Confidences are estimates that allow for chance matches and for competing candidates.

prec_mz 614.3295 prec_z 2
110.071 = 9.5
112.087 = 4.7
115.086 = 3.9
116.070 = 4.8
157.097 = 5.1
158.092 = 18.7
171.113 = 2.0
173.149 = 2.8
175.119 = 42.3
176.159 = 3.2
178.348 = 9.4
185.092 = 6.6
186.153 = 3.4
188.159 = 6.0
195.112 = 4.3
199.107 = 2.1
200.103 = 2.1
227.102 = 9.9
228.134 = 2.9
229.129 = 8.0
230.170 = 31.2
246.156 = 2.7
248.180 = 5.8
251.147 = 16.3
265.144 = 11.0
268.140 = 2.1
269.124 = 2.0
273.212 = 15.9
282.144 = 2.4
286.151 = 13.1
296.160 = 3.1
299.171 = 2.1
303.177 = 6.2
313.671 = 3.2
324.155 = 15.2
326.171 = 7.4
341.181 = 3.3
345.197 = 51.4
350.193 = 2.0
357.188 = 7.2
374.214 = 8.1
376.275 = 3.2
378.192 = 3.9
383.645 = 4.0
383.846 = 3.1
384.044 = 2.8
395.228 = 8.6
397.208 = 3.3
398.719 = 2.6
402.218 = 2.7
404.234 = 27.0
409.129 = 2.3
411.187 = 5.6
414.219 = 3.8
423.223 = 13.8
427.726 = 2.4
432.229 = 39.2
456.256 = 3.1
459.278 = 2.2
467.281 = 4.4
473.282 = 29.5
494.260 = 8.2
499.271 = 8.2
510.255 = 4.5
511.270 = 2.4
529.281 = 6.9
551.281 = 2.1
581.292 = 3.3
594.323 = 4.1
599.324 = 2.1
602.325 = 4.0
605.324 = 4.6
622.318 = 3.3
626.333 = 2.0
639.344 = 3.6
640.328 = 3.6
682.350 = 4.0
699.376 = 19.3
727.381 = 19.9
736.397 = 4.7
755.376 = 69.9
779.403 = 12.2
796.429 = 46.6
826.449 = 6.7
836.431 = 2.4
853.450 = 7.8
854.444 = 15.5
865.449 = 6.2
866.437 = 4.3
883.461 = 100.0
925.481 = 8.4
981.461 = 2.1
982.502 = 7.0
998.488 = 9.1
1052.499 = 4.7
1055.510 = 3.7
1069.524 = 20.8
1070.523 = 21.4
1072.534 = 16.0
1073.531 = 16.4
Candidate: [TMT6plex]-DSPPEVAGAR, almost certain, 99%
Mods: a TMT 6/10/11-plex tag on the N-terminus
Calculated monoisotopic mass: 1226.6458 Da
From protein: Probable arginine--tRNA ligase, mitochondrial (RARS2, Q5T160)
Taxon: Homo sapiens
Neutral mass: 1226.644 Da
Order not fixed by the main ion series: none
Fragment matches: {"y1": 175.119, "y2": 246.156, "y3": 303.177, "y4": 374.214, "y5": 473.282, "y6": 602.325, "y7": 699.376, "y7^2": 350.193, "y8": 796.429, "y8^2": 398.719, "y9": 883.461, "b1": 345.197, "b2": 432.229, "b3": 529.281, "b4": 626.333, "b5": 755.376, "b6": 854.444, "b7": 925.481, "b8": 982.502, "y1-17": 158.092, "y2-17": 229.129, "y3-17": 286.151, "y4-17": 357.188, "y5-17": 456.256, "y7-17": 682.350, "y8-17": 779.403, "y9-18": 865.449, "y9-17": 866.437, "b2-18": 414.219, "b3-18": 511.270, "b6-18": 836.431, "a2": 404.234, "a5": 727.381, "a6": 826.449, "prec-18^2": 605.324, "int SP-28": 157.097, "int VA": 171.113, "int SP": 185.092, "int PP": 195.112, "int PE-28": 199.107, "int AGA": 200.103, "int PE": 227.102, "int VAG": 228.134, "int SPP": 282.144, "int VAGA": 299.171, "int PPE": 324.155, "int PEV": 326.171, "int PEVA": 397.208, "int SPPE": 411.187, "int PPEV": 423.223, "int PPEVA": 494.260, "int PPEVAG": 551.281, "immonium R-17": 112.087, "intact tag": 230.170}

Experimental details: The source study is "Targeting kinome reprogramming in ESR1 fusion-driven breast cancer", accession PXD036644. The study's record names Homo sapiens and Mus musculus. The proteins had been digested by trypsin. Fragment spectra were generated by HCD and measured on LTQ Orbitrap.